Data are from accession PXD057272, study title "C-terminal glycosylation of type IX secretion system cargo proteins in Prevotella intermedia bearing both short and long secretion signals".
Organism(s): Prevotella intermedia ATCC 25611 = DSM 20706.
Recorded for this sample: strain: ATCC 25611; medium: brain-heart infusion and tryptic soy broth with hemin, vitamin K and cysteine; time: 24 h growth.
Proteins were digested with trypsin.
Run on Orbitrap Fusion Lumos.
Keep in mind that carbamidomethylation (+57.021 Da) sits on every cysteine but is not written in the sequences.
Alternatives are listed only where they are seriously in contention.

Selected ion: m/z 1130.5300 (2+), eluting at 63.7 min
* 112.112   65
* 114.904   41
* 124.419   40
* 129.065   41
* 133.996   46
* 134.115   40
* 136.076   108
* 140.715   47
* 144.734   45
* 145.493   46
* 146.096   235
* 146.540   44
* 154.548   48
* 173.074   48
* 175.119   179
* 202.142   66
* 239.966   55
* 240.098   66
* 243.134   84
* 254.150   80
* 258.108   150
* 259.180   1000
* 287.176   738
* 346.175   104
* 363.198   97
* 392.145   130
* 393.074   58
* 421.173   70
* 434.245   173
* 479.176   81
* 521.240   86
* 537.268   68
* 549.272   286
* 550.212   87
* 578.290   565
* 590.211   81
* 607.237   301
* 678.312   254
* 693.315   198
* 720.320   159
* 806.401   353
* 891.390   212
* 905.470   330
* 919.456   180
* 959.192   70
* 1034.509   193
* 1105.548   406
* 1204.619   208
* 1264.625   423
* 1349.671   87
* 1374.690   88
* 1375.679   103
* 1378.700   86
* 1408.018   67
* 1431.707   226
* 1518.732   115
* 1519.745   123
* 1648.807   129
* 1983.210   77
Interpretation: (+26)-LFFDESGSM(ox)VAEVIDNTTSR
Conf.: 90%
Explained intensity: 64% | Order not fixed by the main ion series: L1-F2, S6-M9, N16-T17, T18-S19
Labelled peaks: 259.180 is a2 | 287.176 is b2 | 578.290 is y5 | 1105.548 is y10 | 806.401 is y7 | 905.470 is y8 | 549.272 is b4 | 678.312 is b5 | 1431.707 is y14-CH4SO | 891.390 is b8-H2O | 1204.619 is y11 | 693.315 is y6 | 1034.509 is y9 | 175.119 is y1 | 434.245 is b3 | 392.145 is int FDE | 1519.745 is y15-CH4SO M+1 | 1518.732 is y15-CH4SO | 346.175 is y3-NH3 | 363.198 is y3 | 1374.690 is y13-CH4SO | 479.176 is int FDES | 112.112 is a1